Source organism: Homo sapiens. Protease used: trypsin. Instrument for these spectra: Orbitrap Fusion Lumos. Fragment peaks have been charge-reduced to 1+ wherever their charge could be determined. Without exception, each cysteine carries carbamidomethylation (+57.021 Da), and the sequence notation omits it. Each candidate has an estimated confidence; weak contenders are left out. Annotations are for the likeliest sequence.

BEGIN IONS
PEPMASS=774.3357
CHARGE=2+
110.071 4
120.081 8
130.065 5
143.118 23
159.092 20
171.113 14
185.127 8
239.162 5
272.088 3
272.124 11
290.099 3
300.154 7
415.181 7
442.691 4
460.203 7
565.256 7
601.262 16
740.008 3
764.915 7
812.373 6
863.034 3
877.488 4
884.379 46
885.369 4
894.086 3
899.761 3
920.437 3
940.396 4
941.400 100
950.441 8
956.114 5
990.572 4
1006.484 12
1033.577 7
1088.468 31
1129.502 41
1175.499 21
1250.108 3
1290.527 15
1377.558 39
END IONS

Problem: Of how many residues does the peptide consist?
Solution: It contains 14 residues.

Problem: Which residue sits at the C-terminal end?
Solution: That is arginine (R).

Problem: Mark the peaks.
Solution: y_1+ = 185.127, y_2+ = 300.154, y_3+ = 415.181, y_4+ = 601.262, y_7+ = 884.379, y_7++ = 442.691, y_8+ = 941.400, y_9+ = 1088.468, y_10+ = 1175.499, y_11+ = 1290.527, y_12+ = 1377.558, b_2+ = 171.113, b_5+ = 460.203, a_2+ = 143.118, int(SDS-H2O) = 272.088, int(SDS) = 290.099, immonium F = 120.081, immonium W = 159.092

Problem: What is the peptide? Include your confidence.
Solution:
1. AVSDSFGPGEWDDR[Label:13C(6)15N(4)] | 0.99

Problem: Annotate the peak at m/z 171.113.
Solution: The annotation at m/z 171.113 is b_2+, which stands for the first 2 residues (AV), charge 1+.

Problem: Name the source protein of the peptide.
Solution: Protein lifeguard 3 (TMBIM1, Q969X1), residues 79 to 92.

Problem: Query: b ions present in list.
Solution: b2 and b5.

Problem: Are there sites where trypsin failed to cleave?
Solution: Zero missed sites.